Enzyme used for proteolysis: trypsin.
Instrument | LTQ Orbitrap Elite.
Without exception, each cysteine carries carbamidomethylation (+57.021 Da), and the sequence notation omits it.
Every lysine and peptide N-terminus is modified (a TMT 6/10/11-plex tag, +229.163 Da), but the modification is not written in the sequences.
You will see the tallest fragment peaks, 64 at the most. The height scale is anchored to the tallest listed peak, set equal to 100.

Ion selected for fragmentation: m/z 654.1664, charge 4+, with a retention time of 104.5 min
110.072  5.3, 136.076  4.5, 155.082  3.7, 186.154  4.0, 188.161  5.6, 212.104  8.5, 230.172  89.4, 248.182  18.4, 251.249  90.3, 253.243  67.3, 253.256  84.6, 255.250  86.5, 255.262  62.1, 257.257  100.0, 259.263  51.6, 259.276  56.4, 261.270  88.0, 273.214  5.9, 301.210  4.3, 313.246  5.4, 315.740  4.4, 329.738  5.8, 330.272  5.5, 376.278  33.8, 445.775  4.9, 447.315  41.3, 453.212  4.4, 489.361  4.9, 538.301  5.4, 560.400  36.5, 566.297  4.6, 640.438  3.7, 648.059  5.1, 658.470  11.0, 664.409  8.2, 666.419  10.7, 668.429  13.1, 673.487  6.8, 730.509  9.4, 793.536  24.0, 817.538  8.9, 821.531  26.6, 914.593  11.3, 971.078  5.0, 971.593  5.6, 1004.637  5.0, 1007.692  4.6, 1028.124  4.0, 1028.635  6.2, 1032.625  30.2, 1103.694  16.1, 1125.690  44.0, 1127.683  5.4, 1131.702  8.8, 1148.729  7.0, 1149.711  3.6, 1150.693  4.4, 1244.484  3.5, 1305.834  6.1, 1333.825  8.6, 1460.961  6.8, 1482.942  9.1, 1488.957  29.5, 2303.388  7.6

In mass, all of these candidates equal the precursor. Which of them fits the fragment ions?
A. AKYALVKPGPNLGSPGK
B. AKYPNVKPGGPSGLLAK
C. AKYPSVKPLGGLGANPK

It's B: AKYPNVKPGGPSGLLAK. For the b and y ions, the match counts are 6 for A, 18 for B and 5 for C.

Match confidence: 99%
Ion assignments:
Imm-Y: 136.076
int(PGG): 212.104
whole tag: 230.172
a1: 273.214
b1: 301.210
b2++: 329.738
y1: 376.278
y2: 447.315
int(PGGPSG): 453.212
y3: 560.400
b2: 658.470
int(PNVK): 668.429
y4: 673.487
y5: 730.509
a3: 793.536
y6: 817.538
b3: 821.531
y7: 914.593
b13++: 971.078
a5: 1004.637
y9: 1028.635
b5: 1032.625
y10: 1125.690
b6: 1131.702
a7: 1460.961
y11: 1482.942
b7: 1488.957